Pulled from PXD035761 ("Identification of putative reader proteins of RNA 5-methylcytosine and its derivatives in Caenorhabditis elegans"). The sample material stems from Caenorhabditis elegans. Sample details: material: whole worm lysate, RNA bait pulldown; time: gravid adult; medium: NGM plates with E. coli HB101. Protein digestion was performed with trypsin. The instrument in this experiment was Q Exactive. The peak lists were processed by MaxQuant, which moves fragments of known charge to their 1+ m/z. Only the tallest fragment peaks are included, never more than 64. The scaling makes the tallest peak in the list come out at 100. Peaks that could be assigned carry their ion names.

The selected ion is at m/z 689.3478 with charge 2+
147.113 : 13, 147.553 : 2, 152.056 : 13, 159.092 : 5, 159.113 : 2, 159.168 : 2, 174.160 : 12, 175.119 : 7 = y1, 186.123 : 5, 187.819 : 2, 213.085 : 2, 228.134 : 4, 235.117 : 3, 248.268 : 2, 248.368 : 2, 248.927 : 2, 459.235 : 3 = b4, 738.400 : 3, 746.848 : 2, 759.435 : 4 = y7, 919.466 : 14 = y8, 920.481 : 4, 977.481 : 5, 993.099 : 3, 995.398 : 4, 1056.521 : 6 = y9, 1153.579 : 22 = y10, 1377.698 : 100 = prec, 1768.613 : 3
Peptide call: [Gln->pyro-Glu]-QLPHC[Carbamidomethyl]SAALLER
Est. probability: 90%
Mods: cyclisation to pyroglutamate on the N-terminus and carbamidomethylation on C5 | Molecular formula: C59H96N18O18S | Share of listed intensity explained: 61% | Bond coverage: 5 of 11 | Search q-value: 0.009 | Species: Caenorhabditis elegans | Observed mass: 1376.681 Da | Residues whose order the peaks leave open: Q1-L2, S6-E11